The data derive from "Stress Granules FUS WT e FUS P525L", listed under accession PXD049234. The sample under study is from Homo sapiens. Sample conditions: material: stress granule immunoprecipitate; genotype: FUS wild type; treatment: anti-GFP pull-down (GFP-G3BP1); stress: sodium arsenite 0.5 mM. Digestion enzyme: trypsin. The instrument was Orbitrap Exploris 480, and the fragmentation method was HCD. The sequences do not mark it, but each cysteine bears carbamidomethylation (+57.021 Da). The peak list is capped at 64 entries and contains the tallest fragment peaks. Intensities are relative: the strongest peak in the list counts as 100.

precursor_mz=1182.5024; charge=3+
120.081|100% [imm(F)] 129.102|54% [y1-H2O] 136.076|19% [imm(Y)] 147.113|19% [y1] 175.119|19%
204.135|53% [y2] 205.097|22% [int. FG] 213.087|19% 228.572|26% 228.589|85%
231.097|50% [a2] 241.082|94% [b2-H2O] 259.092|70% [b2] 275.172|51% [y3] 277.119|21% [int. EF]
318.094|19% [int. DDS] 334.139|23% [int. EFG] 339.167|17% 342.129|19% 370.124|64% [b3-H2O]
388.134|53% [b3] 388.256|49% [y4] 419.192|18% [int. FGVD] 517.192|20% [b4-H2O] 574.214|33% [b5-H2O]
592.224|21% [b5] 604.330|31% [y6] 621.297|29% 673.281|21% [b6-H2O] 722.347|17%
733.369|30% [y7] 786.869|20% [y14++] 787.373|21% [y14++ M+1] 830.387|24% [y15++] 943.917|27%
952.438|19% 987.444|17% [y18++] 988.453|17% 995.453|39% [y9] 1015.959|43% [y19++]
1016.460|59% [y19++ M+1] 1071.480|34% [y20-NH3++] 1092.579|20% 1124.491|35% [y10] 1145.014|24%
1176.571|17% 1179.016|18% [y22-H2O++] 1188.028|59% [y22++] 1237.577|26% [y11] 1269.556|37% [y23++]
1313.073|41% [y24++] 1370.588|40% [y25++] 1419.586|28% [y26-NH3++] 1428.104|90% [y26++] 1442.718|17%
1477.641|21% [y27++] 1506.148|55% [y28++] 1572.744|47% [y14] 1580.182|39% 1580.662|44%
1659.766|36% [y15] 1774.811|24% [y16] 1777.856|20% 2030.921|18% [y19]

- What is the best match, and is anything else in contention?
  EEEFGVDDSYSEQGAQDSPTHLEMMESELAGK
Confidence: 99%
Could also be: n/a

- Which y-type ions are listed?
  y1, y2, y3, y4, y6, y7, y9, y10, y11, y14, y15, y16, y18, y19, y22, y23, y24, y25, y26, y27 and y28.